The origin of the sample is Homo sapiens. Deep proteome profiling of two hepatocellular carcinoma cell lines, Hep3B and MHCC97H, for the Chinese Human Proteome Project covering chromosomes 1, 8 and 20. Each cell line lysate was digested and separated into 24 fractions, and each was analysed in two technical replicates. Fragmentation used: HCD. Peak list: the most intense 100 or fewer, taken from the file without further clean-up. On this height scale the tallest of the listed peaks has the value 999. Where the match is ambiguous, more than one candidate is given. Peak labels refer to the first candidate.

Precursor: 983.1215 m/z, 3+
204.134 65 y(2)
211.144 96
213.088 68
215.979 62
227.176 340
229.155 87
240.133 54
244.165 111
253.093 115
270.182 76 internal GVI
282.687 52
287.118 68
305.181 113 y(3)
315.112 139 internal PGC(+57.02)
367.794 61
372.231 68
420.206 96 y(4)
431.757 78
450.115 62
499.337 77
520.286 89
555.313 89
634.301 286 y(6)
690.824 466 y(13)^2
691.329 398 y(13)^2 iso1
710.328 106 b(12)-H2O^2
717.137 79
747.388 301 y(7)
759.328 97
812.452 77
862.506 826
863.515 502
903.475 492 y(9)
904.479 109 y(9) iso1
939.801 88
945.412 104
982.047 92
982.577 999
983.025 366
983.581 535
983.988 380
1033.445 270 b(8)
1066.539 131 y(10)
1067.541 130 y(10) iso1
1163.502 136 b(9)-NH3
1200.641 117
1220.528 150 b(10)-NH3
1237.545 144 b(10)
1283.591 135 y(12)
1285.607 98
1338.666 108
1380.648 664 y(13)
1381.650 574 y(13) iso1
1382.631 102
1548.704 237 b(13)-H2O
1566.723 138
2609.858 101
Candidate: QESFFHWAFGVTEPGC(+57.02)YGVIDVDTGK selected as M+1
Match probability: 0.90
PTMs: carbamidomethylation on C16; Calculated monoisotopic mass: 2945.3330 Da; Cleavages seen: 11 of 25; Taxon: Homo sapiens; Order not shown by the fragments: Q1-A8, F9-G10, V11-E13, G15-C16, G18-V19, D21-V22, G25-K26